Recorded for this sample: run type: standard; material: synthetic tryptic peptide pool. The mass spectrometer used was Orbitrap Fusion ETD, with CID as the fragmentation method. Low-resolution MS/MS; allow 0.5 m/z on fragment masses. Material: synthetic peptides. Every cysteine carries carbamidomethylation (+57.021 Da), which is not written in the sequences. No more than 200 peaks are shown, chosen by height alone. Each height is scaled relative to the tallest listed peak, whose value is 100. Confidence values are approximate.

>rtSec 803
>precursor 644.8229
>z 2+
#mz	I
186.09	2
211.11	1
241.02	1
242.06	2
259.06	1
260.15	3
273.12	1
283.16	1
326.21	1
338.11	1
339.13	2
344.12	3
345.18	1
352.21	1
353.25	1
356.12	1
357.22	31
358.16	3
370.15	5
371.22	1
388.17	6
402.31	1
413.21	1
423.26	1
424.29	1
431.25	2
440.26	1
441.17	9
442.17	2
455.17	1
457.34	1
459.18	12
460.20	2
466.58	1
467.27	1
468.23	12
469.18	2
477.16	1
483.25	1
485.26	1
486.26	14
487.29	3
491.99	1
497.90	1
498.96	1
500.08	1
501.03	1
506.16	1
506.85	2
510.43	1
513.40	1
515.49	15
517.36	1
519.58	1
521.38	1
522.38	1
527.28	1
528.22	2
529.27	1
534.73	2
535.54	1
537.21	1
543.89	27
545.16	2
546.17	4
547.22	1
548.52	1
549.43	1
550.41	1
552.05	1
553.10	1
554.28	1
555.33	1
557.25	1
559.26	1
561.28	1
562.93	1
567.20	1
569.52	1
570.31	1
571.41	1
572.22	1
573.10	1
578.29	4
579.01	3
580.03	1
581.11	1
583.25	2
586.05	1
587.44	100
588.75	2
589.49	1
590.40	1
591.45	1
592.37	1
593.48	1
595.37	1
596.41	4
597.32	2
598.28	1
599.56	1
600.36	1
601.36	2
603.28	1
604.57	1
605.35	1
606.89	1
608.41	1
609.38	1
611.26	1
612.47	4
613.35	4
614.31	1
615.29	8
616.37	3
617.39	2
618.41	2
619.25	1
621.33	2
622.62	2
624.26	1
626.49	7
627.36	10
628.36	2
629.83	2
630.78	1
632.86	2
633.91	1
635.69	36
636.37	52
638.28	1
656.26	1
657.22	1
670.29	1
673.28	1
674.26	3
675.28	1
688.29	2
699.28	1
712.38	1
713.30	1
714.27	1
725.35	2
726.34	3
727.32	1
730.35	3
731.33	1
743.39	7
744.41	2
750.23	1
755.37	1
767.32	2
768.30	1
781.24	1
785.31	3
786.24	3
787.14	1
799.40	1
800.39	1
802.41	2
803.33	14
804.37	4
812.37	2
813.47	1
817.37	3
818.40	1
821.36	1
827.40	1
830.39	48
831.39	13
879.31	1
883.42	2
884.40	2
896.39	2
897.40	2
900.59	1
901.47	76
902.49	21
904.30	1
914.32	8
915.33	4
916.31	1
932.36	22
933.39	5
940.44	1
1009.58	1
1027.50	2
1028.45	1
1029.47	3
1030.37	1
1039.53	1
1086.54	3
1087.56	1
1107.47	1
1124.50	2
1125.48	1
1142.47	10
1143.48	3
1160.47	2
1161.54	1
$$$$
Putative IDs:
1. DSGKASQEEPLK 99%
Modifications: none | Molecular formula: C53H89N15O22 | Calculated mass: 1287.6307 Da | Precursor mass error: +0.5 ppm | Intensity explained: 67% | Bonds covered: 9 of 11 | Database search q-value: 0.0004 | Precursor neutral mass: 1287.631 Da | Order not fixed by the main ion series: G3-K4, P10-L11
Marked peaks: 357.22 = y3+; 486.26 = y4+; 615.29 = y5+; 743.39 = y6+; 830.39 = y7+; 901.47 = y8+; 1086.54 = y10+; 543.89 = y10++; 587.44 = y11++; 388.17 = b4+; 459.18 = b5+; 546.17 = b6+; 674.26 = b7+; 803.33 = b8+; 932.36 = b9+; 1142.47 = b11+; 468.23 = y4-H2O+; 726.34 = y6-NH3+; 883.42 = y8-H2O+; 242.06 = b3-H2O+; 370.15 = b4-H2O+; 441.17 = b5-H2O+; 785.31 = b8-H2O+; 914.32 = b9-H2O+; 1124.50 = b11-H2O+; 515.49 = y9++ or b10++; 635.69 = prec-H2O++; 358.16 = y3+ M+1; 371.22 = b4-H2O+ M+1; 460.20 = b5+ M+1; 487.29 = y4+ M+1; 547.22 = b6+ M+1; 616.37 = y5+ M+1; 675.28 = b7+ M+1; 727.32 = y6-NH3+ M+1; 744.41 = y6+ M+1; 804.37 = b8+ M+1; 831.39 = y7+ M+1; 884.40 = y8-H2O+ M+1; 902.49 = y8+ M+1; 933.39 = b9+ M+1; 1087.56 = y10+ M+1; 1143.48 = b11+ M+1